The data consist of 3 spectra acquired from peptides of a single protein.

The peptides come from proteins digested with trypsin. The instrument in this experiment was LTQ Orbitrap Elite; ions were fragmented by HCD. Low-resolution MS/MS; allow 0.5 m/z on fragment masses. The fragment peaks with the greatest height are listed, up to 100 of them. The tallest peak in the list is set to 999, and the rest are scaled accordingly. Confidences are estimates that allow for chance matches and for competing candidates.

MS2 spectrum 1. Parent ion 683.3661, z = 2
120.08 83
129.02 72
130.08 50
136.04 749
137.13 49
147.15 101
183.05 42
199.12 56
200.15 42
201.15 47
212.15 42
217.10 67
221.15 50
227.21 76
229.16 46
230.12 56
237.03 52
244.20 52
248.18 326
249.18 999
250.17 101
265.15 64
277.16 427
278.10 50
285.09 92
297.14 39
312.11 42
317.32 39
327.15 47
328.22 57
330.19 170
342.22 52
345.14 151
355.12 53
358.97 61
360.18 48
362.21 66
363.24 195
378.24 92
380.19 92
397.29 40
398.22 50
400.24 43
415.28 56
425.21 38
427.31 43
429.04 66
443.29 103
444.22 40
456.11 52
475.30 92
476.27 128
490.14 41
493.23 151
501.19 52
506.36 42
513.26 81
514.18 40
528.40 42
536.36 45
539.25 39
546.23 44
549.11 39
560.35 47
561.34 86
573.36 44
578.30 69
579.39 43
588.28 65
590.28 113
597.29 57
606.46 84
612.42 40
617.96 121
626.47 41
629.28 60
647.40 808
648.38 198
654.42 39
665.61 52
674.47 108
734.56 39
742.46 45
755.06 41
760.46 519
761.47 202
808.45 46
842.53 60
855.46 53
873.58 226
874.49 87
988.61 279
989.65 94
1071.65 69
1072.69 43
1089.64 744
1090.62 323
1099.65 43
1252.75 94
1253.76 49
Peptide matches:
1) LYTDLLGNLDTK - 99%
Peaks accounted for: 147.15 -> y1, 248.18 -> y2, 363.24 -> y3, 476.27 -> y4, 590.28 -> y5, 647.40 -> y6, 760.46 -> y7, 873.58 -> y8, 988.61 -> y9, 1089.64 -> y10, 1252.75 -> y11, 277.16 -> b2, 378.24 -> b3, 493.23 -> b4, 606.46 -> b5, 345.14 -> y3-H2O, 573.36 -> y5-NH3, 629.28 -> y6-H2O, 742.46 -> y7-H2O, 855.46 -> y8-H2O, 1071.65 -> y10-H2O, 617.96 -> y11-H2O++, 475.30 -> b4-H2O, 588.28 -> b5-H2O, 249.18 -> a2, 578.30 -> a5, 674.47 -> prec-H2O++, 136.04 -> imm(Y), 648.38 -> y6 isotope, 761.47 -> y7 isotope, 874.49 -> y8 isotope, 989.65 -> y9 isotope, 1090.62 -> y10 isotope, 1253.76 -> y11 isotope

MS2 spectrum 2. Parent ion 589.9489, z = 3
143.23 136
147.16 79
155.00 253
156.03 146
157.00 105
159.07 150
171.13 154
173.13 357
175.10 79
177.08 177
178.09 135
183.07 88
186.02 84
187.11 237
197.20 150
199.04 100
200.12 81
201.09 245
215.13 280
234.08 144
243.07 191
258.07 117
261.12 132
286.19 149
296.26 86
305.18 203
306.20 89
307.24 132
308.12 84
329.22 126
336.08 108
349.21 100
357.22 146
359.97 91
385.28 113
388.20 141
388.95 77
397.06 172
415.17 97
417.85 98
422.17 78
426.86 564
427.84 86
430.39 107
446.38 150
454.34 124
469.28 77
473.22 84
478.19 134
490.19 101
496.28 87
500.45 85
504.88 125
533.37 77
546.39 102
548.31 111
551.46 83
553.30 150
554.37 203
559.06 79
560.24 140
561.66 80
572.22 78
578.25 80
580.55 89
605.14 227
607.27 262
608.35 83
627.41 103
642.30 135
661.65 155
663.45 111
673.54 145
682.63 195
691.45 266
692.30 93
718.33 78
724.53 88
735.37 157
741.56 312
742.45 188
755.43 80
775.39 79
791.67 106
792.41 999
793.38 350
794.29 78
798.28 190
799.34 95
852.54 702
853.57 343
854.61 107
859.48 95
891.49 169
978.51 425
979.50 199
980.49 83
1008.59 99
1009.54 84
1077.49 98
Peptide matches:
1) ELYDGIVSVGQEEDSK - 99%
Peaks accounted for: 147.16 -> y1, 349.21 -> y3, 175.10 -> y3++, 478.19 -> y4, 607.27 -> y5, 735.37 -> y6, 792.41 -> y7, 891.49 -> y8, 446.38 -> y8++, 978.51 -> y9, 1077.49 -> y10, 578.25 -> b5, 691.45 -> b6, 718.33 -> y6-NH3, 775.39 -> y7-NH3, 388.20 -> b3-H2O, 859.48 -> b8-H2O, 572.22 -> b11-H2O++, 663.45 -> a6, 608.35 -> y5 isotope, 692.30 -> b6 isotope, 793.38 -> y7 isotope, 979.50 -> y9 isotope

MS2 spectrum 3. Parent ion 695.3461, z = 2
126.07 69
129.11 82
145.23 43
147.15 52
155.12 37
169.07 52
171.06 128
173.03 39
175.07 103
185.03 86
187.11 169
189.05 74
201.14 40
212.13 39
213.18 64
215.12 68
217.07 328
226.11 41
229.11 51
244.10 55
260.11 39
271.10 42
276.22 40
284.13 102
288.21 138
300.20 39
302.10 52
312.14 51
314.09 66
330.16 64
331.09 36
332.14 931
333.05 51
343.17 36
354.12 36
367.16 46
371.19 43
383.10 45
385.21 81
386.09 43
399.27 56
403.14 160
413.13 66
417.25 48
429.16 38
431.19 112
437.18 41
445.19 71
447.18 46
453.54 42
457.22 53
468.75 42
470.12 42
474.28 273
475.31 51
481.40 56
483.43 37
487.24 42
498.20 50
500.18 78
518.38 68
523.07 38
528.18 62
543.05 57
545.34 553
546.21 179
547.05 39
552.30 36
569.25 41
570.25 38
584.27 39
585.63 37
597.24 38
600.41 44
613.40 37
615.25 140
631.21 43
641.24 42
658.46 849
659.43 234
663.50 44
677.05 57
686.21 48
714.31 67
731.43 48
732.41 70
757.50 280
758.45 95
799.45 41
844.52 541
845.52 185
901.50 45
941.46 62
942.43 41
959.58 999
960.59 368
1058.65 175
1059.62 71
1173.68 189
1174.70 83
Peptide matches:
1) TDDVDSVIAGELR - 99%
Peaks accounted for: 175.07 -> y1, 288.21 -> y2, 417.25 -> y3, 474.28 -> y4, 545.34 -> y5, 658.46 -> y6, 757.50 -> y7, 844.52 -> y8, 959.58 -> y9, 1058.65 -> y10, 1173.68 -> y11, 217.07 -> b2, 332.14 -> b3, 431.19 -> b4, 546.21 -> b5, 732.41 -> b7, 399.27 -> y3-H2O, 457.22 -> y4-NH3, 941.46 -> y9-H2O, 314.09 -> b3-H2O, 413.13 -> b4-H2O, 528.18 -> b5-H2O, 615.25 -> b6-H2O, 714.31 -> b7-H2O, 189.05 -> a2, 403.14 -> a4, 475.31 -> y4 isotope, 547.05 -> b5 isotope, 659.43 -> y6 isotope, 758.45 -> y7 isotope, 960.59 -> y9 isotope, 1059.62 -> y10 isotope, 1174.70 -> y11 isotope

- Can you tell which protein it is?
  Peptidase M16 domain protein (Ccel_2447, B8I611, Ruminiclostridium cellulolyticum).

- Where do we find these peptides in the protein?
  TDDVDSVIAGELR (412-424), LYTDLLGNLDTK (609-620), ELYDGIVSVGQEEDSK (994-1009).

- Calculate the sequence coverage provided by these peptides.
  Of 1137 residues, they cover 41 (4%).